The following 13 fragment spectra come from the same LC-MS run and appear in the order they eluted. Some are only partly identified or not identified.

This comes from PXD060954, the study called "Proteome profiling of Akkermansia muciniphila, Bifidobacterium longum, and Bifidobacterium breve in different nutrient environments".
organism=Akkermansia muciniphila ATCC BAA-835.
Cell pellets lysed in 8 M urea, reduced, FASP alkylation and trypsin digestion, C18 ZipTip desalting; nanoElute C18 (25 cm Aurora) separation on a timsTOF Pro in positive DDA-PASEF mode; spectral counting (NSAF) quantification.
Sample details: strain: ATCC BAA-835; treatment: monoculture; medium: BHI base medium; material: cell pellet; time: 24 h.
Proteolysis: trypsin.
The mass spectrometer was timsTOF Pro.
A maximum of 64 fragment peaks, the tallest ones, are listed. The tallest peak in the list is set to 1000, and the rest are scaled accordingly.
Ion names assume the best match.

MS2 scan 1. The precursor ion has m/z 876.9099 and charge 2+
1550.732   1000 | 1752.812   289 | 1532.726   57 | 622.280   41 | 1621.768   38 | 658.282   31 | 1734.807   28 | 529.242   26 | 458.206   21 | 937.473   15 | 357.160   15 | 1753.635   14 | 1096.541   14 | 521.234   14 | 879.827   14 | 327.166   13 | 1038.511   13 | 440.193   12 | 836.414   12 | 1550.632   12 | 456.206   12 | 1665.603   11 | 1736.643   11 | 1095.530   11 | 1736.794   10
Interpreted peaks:
ion	m/z
internal-APGT	327.166
b4	357.160
b5-18	440.193
internal-PGTAE	456.206
b5	458.206
y4	521.234
b6	529.242
y5	622.280
b7	658.282
y7	836.414
y8	937.473
y9	1038.511
y10	1095.530
y10 13C	1096.541
y15-18	1532.726
y15	1550.732
y16	1621.768
precursor	1752.812
Rank 1: MAPGTAEGTTTITQDMK
Estimated probability: 99%
Molecular formula: C71H121N19O28S2
Precursor mass error: -1.0 ppm
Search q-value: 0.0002

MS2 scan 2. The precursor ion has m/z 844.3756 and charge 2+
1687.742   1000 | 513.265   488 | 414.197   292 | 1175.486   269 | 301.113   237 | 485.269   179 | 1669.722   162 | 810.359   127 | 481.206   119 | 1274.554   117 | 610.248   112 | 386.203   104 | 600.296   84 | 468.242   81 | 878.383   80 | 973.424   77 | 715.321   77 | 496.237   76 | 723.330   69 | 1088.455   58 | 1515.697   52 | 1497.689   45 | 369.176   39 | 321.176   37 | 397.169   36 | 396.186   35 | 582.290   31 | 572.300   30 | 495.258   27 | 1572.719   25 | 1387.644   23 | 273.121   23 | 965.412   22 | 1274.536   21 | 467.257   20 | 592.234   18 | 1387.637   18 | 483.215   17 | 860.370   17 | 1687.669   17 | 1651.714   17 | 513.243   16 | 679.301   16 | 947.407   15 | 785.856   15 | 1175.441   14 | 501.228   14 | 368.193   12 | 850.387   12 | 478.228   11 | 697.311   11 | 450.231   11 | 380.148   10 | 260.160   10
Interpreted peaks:
ion	m/z
a3	273.121
b3	301.113
y3	321.176
a4	386.203
b4-18	396.186
b4-17	397.169
b4	414.197
y4	481.206
a5	485.269
b5-18	495.258
b5-17	496.237
b5	513.265
a6	572.300
b6-18	582.290
y5-18	592.234
b6	600.296
y5	610.248
b7-18	697.311
b7	715.321
y6	723.330
y7	810.359
a8	850.387
b8-18	860.370
b8	878.383
b9-18	947.407
b9	965.412
y8	973.424
y9	1088.455
y10	1175.486
y11	1274.554
y12	1387.644
y13-18	1497.689
y13	1515.697
y14	1572.719
precursor	1687.742
Rank 1: N(+0.98)GQLVSDYSIEC(+57.02)SSK
Estimated probability: 98%
Molecular formula: C69H110N18O29S
Precursor mass error: -2.4 ppm
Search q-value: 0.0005

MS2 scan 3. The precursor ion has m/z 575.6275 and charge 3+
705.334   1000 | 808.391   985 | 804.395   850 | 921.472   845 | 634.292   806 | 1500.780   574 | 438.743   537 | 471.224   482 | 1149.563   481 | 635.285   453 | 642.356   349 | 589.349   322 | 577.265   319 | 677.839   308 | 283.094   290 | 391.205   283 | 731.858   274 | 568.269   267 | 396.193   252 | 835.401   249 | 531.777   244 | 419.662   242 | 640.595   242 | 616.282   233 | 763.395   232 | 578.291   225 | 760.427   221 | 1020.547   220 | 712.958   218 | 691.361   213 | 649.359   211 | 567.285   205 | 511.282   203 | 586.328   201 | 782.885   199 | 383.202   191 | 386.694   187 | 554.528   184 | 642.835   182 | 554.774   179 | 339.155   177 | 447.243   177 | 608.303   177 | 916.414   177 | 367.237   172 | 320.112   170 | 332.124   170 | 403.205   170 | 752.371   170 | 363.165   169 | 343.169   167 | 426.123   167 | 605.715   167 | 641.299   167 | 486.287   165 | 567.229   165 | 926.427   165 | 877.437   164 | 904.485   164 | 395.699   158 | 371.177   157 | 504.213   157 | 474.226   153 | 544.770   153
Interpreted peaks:
ion	m/z
b7-18^2	339.155
y3	343.169
internal-AYQ	363.165
b8-18^2	395.699
b8-17^2	396.193
y4	471.224
y5	634.292
y12^2	691.361
y6	705.334
y7	804.395
b8	808.391
b9	921.472
b10	1020.547
Rank 1: GSQAVHDLIVAYQAN(-17.03)R
Estimated probability: 35%

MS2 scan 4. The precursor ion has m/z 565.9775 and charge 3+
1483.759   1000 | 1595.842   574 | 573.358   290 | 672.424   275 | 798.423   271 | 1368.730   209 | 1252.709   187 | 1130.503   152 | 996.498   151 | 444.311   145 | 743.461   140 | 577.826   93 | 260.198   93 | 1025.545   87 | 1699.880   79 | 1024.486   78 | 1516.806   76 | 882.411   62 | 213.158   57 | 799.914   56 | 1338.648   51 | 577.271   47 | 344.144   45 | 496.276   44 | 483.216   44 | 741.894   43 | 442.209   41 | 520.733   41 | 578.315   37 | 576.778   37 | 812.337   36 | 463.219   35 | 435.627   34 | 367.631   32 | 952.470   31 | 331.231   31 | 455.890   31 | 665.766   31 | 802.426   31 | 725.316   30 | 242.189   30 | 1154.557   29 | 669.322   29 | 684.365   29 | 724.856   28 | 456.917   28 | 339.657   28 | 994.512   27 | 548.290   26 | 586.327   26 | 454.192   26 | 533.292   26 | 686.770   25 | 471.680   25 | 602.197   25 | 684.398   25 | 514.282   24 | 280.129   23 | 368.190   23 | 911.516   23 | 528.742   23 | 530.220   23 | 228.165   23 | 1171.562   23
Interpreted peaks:
ion	m/z
b2	213.158
y2	260.198
y3	331.231
internal-LDD	344.144
y4	444.311
y13^3	456.917
y5	573.358
y11^2	577.826
y6	672.424
y7	743.461
b8	882.411
y9	911.516
a10	996.498
b10	1024.486
y13	1368.730
y14	1483.759
Rank 1: VLDDVKDN(-17.03)AAVEIAIK
Estimated probability: 70%

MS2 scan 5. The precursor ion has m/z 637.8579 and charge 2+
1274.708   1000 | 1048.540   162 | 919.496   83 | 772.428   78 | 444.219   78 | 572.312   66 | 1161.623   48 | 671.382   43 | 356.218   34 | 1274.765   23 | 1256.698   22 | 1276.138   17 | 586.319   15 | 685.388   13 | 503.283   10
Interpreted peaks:
ion	m/z
b3	356.218
y4	444.219
b4	503.283
y5	572.312
b5-18	586.319
y6	671.382
b6-18	685.388
y7	772.428
y8	919.496
y9	1048.540
y10	1161.623
precursor	1274.708
Rank 1: LIEFTVKPGDR
Estimated probability: 99%
Molecular formula: C58H95N15O17
Precursor mass error: -1.4 ppm
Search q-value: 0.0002

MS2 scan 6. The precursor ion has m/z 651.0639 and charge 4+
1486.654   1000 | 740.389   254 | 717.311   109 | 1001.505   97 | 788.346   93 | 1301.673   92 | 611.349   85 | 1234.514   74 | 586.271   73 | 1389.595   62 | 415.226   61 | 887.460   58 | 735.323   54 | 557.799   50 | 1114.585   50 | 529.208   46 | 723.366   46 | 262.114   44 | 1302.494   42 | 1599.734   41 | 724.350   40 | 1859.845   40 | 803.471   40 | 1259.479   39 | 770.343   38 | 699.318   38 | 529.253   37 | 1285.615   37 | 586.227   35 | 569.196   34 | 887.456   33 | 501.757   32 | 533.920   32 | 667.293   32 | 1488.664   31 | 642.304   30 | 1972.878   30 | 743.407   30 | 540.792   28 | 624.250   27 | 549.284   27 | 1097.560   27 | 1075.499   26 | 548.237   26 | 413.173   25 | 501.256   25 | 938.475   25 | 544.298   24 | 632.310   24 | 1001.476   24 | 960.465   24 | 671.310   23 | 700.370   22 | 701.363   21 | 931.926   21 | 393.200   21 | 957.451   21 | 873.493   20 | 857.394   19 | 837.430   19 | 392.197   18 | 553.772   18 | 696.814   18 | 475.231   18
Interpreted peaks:
ion	m/z
y4	392.197
b5	415.226
b10^2	501.256
b10^2 13C	501.757
internal-PGVC(+57.02)D	529.208
y5	529.253
y16^3	533.920
b11-17^2	549.284
b11^2	557.799
internal-PGVC(+57.02)DG	586.227
y6	586.271
b7	611.349
y7	717.311
b8-17	723.366
y15-17^2	735.323
b8	740.389
y8	788.346
y17^2	857.394
b9	887.460
b10	1001.505
b11-17	1097.560
b11	1114.585
y14	1389.595
y15	1486.654
y16	1599.734
y19-17	1972.878
Rank 1: KAGGTPVEFNLPGVC(+57.02)DGIAMGHGGMK via the M+1 peak
Estimated probability: 90%
Molecular formula: C111H178N32O34S3
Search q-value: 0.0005

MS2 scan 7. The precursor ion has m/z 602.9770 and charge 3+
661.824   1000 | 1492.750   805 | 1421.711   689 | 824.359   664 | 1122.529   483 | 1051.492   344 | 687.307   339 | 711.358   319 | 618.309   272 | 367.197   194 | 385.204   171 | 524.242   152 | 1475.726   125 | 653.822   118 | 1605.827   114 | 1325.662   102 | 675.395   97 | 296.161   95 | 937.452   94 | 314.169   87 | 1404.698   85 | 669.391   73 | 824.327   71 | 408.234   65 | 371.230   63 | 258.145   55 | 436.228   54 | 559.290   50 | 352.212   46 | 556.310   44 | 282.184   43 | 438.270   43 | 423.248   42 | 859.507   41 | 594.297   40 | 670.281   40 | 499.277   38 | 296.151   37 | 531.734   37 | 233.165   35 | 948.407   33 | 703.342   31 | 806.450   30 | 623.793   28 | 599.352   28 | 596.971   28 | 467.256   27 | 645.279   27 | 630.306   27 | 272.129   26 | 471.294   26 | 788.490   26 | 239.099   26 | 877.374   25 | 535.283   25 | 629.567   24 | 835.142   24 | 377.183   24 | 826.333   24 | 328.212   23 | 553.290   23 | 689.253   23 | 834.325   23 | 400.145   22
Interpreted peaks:
ion	m/z
internal-AVS	258.145
b3-18	296.161
b3	314.169
b4-18	367.197
internal-IAVS	371.230
b4	385.204
internal-ANIH	436.228
y4	524.242
b6-18	553.290
precursor-17^3	596.971
y10^2	618.309
y11^2	661.824
y5-17	670.281
y5	687.307
y12^2	711.358
y6	824.359
y7	937.452
y8	1051.492
y9	1122.529
y12	1421.711
y13-17	1475.726
y13	1492.750
y14	1605.827
Rank 1: EAIAVSLANIHYFSDR via the M+1 peak
Estimated probability: 99%
Molecular formula: C81H124N22O25
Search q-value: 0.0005

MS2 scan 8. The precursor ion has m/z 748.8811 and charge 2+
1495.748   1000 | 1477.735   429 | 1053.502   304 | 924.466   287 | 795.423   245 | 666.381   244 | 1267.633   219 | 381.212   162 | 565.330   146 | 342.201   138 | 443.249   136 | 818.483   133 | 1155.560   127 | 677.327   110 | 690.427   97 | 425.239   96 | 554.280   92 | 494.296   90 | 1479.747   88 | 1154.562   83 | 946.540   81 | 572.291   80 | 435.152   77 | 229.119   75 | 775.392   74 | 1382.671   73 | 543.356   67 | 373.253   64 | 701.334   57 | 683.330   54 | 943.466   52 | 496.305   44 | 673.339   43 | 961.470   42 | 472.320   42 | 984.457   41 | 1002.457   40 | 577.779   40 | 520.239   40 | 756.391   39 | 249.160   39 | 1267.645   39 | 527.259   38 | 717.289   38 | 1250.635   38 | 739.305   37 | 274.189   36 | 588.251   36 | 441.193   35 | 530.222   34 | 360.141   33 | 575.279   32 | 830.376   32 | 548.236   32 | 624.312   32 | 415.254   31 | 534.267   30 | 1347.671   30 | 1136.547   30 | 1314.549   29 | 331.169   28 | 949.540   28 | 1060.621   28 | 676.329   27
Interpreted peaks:
ion	m/z
b2	229.119
b3	342.201
internal-TEE	360.141
y3	381.212
a4	415.254
b4-18	425.239
b4	443.249
y4	494.296
y9^2	527.259
b5-18	554.280
y5	565.330
b5	572.291
y10^2	577.779
y6	666.381
a6	673.339
b6-18	683.330
b6	701.334
y7	795.423
b7	830.376
y8	924.466
b9-18	984.457
b9	1002.457
y9	1053.502
y10-18	1136.547
y10	1154.562
y10 13C	1155.560
y11	1267.645
y12	1382.671
precursor	1495.748
Rank 1: IDLTEEETALFSK via the M+1 peak
Estimated probability: 99%
Molecular formula: C66H106N14O25
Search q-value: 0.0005

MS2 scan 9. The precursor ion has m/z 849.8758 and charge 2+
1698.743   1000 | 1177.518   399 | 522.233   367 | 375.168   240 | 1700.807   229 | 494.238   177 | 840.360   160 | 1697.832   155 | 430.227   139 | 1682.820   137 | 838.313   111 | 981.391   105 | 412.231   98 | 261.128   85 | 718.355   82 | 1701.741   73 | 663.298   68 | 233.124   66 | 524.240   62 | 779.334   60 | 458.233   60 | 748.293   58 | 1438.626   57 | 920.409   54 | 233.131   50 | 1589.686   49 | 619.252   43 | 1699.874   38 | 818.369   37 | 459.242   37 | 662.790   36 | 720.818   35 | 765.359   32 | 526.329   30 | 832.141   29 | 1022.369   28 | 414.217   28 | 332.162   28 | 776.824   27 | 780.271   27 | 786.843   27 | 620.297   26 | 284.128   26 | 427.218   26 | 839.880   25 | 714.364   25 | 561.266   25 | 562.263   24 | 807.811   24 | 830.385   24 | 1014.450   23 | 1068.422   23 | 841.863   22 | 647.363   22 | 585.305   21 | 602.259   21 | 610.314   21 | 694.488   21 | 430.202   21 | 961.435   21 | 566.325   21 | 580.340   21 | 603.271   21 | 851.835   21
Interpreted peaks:
ion	m/z
a2	233.131
b2	261.128
b3	375.168
y4	430.227
b4-64	458.233
a4	494.238
b4	522.233
y5	561.266
b5-17	602.259
y11^2	662.790
b6	718.355
internal-PVSDW(+31.99)M	748.293
y6	779.334
b8	920.409
y8	981.391
y10	1177.518
y12	1438.626
precursor	1698.743
Rank 1: M(+15.99)INFPVSDW(+31.99)MPDAK
Estimated probability: 90%
Molecular formula: C75H111N17O24S2
Precursor mass error: -3.5 ppm
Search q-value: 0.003

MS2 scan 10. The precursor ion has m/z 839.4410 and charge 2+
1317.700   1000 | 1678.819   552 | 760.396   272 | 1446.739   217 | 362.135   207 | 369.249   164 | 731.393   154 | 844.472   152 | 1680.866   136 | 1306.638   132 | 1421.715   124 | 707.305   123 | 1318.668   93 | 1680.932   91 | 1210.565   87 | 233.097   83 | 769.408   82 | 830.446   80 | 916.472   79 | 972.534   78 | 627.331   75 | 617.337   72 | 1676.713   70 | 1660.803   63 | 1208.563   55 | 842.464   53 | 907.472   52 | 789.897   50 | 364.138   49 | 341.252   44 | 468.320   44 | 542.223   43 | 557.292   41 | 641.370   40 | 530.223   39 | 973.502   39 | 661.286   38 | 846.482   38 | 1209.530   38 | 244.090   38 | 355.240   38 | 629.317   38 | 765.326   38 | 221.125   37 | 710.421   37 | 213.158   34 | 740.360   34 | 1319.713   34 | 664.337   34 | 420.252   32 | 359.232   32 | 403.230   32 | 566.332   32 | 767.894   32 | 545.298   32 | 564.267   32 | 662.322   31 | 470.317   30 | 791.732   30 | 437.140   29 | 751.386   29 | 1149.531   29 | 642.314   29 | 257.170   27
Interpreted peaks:
ion	m/z
a4	341.252
b4	369.249
b5	468.320
b8-18	751.386
y6	760.396
b8	769.408
y7	907.472
b9	916.472
y10	1208.563
Rank 1: AALIVGDEFPVM(+15.99)ELR via the M+2 peak
Estimated probability: 40%

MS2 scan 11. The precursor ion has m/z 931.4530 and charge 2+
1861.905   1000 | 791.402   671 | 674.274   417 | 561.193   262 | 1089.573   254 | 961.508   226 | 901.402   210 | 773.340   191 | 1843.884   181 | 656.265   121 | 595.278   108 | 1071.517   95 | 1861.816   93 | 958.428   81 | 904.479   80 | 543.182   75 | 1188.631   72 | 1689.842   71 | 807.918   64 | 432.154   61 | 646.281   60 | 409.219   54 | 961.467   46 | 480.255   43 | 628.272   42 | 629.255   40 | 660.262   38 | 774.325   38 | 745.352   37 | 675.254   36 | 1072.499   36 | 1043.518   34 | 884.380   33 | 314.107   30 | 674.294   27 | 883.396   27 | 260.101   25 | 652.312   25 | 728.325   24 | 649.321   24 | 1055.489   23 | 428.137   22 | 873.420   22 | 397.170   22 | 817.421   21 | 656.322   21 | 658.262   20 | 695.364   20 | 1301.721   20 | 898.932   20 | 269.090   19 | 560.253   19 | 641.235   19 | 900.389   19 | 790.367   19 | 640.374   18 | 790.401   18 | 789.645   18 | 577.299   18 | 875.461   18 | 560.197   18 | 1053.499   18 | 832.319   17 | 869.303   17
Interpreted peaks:
ion	m/z
internal-GW(+15.99)	260.101
y3	409.219
b4	432.154
y4	480.255
b5-18	543.182
b5	561.193
y5	595.278
a6	646.281
b6-18	656.265
b6	674.274
a7	745.352
b7	773.340
y7	791.402
y14-18^2	807.918
b8-18	883.396
b8-17	884.380
b8	901.402
y8	904.479
b9	958.428
y9	961.508
a10	1043.518
b10-18	1053.499
b10	1071.517
y10	1089.573
y11	1188.631
y12	1301.721
y15	1689.842
precursor	1861.905
Rank 1: DGGW(+15.99)EIVQGLPVDAFSR
Estimated probability: 70%

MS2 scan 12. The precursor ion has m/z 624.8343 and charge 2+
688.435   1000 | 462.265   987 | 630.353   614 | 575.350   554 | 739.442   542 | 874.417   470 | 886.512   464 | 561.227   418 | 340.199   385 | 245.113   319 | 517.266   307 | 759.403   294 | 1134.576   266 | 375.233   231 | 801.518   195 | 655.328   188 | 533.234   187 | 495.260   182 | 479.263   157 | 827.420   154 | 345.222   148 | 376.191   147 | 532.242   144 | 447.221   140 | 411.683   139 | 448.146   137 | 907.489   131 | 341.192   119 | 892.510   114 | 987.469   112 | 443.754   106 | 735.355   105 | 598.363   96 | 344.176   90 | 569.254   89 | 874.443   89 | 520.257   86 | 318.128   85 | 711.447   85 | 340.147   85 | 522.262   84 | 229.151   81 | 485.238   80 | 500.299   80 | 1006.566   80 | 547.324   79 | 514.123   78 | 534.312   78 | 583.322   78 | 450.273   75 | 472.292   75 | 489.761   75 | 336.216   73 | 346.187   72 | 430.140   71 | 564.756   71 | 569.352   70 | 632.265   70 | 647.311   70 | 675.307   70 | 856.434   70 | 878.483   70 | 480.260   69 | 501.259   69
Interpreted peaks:
ion	m/z
y3	375.233
b5-18	430.140
b5	448.146
y4	462.265
a6	533.234
b6	561.227
y5	575.350
y6	688.435
y7	801.518
b9-18	856.434
b9	874.443
Rank 1: AAGPC(+47.98)LLLSVTR
Estimated probability: 35%

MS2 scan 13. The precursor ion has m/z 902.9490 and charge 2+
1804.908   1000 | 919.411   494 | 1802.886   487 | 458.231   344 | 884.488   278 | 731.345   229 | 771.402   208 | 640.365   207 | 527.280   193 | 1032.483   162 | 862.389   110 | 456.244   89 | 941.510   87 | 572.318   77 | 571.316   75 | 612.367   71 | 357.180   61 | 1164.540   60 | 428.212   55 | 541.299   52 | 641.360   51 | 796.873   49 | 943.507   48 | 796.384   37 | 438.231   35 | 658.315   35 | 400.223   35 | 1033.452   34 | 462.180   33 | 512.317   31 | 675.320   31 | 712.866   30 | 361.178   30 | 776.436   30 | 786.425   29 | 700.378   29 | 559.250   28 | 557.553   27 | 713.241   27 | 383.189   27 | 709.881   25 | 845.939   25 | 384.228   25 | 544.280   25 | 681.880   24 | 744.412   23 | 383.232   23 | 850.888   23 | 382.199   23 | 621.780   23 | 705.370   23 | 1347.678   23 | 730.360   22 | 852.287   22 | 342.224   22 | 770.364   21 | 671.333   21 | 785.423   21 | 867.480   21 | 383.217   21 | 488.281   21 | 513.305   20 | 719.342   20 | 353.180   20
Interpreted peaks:
ion	m/z
y3	361.178
b5-18	438.231
b5	456.244
y4	458.231
internal-LGMC(+57.02)	462.180
b6	527.280
y5	571.316
y5 13C	572.318
a7	612.367
b7	640.365
y6	731.345
b8	771.402
y7	862.389
b9	884.488
y8	919.411
b10	941.510
y9	1032.483
precursor	1802.886
Rank 1: VLGADALMLGMC(+57.02)LPDAR via the M+2 peak
Estimated probability: 99%
Molecular formula: C76H131N21O23S3
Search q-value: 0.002